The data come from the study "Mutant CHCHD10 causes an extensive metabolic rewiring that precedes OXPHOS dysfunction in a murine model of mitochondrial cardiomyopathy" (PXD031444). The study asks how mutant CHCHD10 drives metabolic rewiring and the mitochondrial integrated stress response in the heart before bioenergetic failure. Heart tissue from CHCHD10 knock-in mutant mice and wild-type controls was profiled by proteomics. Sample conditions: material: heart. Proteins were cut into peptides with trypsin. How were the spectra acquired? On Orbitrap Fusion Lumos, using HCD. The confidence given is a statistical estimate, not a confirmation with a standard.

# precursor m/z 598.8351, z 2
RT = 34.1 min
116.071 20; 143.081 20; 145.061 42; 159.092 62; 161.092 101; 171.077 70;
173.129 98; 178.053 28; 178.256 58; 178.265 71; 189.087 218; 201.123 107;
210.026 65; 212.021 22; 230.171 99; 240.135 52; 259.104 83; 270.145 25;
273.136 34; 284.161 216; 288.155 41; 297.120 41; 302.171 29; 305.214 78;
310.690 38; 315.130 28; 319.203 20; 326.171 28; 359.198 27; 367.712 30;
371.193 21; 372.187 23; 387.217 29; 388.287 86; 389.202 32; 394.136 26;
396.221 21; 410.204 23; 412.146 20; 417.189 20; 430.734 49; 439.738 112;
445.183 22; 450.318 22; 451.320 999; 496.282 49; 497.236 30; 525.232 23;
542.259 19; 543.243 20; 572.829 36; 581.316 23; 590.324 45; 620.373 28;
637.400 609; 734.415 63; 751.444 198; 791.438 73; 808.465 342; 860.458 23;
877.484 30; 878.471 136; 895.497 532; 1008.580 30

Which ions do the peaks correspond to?
145.061 int(SG), 159.092 immonium W, 161.092 a2+, 171.077 b2-H2O+, 173.129 int(SI-CO), 189.087 b2+, 201.123 int(SI), 259.104 int(SGN), 270.145 int(SIS-H2O), 284.161 b3-H2O+, 288.155 int(SIS), 302.171 b3+, 305.214 tag ion, 371.193 b4-H2O+, 372.187 int(ISGN), 389.202 b4+, 396.221 y4-NH3++, 439.738 y5-NH3++, 445.183 int(SGNW), 451.320 y1+, 496.282 y6-NH3++, 542.259 b6-H2O+, 543.243 b6-NH3+, 590.324 prec-NH3++, 620.373 y2-NH3+, 637.400 y2+, 734.415 y3-NH3+, 751.444 y3+, 791.438 y4-NH3+, 808.465 y4+, 877.484 y5-H2O+, 878.471 y5-NH3+, 895.497 y5+, 1008.580 y6+

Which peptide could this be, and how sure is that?
* TSISGNWK(tmtpro) - 99%